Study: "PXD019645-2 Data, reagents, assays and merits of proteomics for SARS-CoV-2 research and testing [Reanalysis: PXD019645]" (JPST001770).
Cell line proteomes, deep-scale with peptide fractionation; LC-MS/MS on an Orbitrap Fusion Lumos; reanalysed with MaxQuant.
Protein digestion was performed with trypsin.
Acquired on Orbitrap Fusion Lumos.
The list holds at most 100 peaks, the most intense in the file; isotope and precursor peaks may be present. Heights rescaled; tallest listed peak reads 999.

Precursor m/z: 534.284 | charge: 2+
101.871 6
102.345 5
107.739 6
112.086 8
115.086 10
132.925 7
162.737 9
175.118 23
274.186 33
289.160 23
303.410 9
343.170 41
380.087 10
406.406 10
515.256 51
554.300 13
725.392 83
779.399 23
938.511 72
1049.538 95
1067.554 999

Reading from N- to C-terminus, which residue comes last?
Residue: arginine (R).

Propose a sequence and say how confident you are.
  EGRPLPEGGR: near certain, 99%

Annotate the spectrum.
imm. R-NH3 112.09 | y1 175.12 | y3 289.16 | b3 343.17 | y5 515.26 | y7 725.39 | b7 779.40 | y9 938.51 | parent 1067.55

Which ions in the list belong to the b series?
b3 and b7.